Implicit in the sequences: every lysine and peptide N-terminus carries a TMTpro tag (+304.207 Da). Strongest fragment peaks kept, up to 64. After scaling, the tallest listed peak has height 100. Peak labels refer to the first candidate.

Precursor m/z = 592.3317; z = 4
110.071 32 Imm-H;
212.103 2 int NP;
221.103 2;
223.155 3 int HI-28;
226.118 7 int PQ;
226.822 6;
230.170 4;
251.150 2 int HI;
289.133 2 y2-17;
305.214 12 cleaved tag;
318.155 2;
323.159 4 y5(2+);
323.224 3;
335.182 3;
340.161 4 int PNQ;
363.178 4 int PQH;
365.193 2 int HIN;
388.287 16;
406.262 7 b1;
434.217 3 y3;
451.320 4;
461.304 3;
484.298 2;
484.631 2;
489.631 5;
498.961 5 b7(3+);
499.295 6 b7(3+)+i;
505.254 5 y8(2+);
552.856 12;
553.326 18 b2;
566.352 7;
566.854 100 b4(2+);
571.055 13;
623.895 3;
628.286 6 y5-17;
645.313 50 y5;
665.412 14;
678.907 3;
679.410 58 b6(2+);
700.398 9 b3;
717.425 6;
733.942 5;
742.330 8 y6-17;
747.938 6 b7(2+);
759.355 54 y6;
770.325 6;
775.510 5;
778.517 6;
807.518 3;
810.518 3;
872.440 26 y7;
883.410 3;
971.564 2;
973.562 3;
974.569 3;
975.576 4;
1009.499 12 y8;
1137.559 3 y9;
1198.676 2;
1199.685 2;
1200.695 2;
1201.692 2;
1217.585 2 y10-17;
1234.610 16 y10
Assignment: TFFKPQHINPNQMR - confident, 99%
Modified residues: only the fixed ones
Formula: C95[13C]14H170N26[15N]4O26S
Calculated monoisotopic mass: 2365.2974 Da
Precursor mass error: +0.1 ppm
Intensity explained: 75%
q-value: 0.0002
Species: Bdellovibrio bacteriovorus
Precursor neutral mass: 2365.298 Da
Residues the ladder does not order: P10-N11, Q12-R14

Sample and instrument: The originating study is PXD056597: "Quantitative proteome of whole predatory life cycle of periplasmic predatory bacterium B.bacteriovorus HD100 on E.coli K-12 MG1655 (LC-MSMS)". The origin of the sample is Bdellovibrio bacteriovorus HD100. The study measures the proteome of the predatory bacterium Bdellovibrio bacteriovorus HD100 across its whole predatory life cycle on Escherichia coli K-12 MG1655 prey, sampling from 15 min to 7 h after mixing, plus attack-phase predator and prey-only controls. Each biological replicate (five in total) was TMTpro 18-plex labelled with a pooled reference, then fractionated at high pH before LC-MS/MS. Cleavage enzyme: trypsin. The instrument used was Orbitrap Fusion Lumos.